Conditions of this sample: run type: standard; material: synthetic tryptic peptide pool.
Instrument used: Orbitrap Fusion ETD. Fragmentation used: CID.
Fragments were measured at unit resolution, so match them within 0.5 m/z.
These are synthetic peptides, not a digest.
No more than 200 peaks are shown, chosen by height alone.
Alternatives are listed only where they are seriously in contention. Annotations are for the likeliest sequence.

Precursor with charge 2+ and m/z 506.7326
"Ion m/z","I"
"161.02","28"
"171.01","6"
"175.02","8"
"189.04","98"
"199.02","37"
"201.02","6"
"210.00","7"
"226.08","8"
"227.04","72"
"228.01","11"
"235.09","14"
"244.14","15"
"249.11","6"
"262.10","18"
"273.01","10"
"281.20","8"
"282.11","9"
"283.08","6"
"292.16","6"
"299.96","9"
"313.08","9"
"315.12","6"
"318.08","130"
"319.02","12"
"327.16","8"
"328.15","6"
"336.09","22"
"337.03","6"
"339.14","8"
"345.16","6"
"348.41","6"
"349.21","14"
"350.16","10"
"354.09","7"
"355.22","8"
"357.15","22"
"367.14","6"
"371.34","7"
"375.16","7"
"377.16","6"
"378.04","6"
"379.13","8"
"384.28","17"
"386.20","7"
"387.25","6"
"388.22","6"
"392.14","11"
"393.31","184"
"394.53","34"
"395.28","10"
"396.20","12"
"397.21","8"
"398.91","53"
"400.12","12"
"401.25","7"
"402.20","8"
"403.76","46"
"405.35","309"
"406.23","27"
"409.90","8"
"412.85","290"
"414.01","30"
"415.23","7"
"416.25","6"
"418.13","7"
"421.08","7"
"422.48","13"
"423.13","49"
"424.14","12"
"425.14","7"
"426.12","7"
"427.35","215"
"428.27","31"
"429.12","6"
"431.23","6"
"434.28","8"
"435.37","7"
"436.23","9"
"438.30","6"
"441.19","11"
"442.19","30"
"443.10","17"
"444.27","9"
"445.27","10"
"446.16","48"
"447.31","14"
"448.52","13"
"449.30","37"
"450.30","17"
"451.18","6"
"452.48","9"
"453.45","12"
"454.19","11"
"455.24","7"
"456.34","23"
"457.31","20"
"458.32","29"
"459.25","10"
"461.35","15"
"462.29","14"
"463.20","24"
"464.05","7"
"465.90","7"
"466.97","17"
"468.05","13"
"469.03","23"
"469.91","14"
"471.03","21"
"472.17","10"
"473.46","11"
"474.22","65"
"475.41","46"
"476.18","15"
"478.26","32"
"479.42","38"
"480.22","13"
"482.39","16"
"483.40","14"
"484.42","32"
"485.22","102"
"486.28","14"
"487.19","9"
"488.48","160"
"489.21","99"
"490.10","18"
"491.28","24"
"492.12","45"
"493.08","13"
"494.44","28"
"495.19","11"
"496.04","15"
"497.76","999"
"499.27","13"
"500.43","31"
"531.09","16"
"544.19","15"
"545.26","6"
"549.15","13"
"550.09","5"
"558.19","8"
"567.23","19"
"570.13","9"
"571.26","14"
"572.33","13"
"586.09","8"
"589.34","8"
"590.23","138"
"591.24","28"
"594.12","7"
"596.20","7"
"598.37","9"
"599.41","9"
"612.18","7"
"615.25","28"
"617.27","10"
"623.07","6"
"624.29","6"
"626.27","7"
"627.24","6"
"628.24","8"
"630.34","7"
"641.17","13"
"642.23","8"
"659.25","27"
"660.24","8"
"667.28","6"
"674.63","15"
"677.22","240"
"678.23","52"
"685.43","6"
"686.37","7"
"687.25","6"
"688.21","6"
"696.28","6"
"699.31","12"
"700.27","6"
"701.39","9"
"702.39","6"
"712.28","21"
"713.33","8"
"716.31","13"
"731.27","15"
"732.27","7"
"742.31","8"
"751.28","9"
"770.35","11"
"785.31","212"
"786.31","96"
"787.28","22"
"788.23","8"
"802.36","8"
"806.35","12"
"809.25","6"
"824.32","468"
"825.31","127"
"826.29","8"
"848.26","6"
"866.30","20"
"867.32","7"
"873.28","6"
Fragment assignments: 446.16 (y_4) | 590.23 (y_6 +SG) | 677.22 (y_7 +S) | 824.32 (y_8 +F) | 412.85 (y_8^2+) | 463.20 (y_9^2+ +T) | 189.04 (b_2 +ST) | 336.09 (b_3 +F) | 423.13 (b_4 +S) | 866.30 (b_9) | 485.22 (y_5-H2O) | 659.25 (y_7-H2O) | 318.08 (b_3-H2O) | 492.12 (b_5-H2O) | 161.02 (a_2) | 497.76 (parent-H2O^2+) | 424.14 (b_4 isotope) | 447.31 (y_4 isotope) | 486.28 (y_5-H2O isotope) | 493.08 (b_5-H2O isotope) | 591.24 (y_6 isotope) | 660.24 (y_7-H2O isotope) | 678.23 (y_7 isotope) | 825.31 (y_8 isotope) | 867.32 (b_9 isotope)
Match: STFSSGPSDK - 99%
Mods: none; Precursor error: -0.3 ppm; Intensity explained: 46%; Cleavage: one end was not made by the enzyme; Residues whose order the peaks leave open: S5-G6, P7-D9